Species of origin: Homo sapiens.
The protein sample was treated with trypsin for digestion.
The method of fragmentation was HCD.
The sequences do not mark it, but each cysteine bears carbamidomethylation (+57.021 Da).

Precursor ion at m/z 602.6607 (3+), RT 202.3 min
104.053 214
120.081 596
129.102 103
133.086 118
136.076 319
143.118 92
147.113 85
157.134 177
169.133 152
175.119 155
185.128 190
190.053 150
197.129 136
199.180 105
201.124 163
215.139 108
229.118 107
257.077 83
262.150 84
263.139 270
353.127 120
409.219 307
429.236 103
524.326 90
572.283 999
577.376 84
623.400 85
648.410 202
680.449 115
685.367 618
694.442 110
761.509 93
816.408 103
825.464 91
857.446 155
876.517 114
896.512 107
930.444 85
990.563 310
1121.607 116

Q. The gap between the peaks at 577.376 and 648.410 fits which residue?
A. The residue mass of alanine (A) is 71.037, which matches the gap of 71.034.

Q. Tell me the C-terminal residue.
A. Arginine (R).

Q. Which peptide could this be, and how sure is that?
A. VPPGLLALDNMLYFSR
Chance of being right: 0.99

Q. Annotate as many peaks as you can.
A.
104.053 imm. M
120.081 imm. F
136.076 imm. Y
157.134 LA-CO internal
169.133 a2
175.119 y1
185.128 LA internal
197.129 b2
201.124 LD-CO internal
229.118 LD internal
262.150 y2
409.219 y3
572.283 y4
577.376 b6
648.410 b7
685.367 y5
816.408 y6
876.517 b9
930.444 y7
990.563 b10
1121.607 b11

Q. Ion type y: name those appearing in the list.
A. y1, y2, y3, y4, y5, y6 and y7.

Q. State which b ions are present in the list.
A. b2, b6, b7, b9, b10 and b11.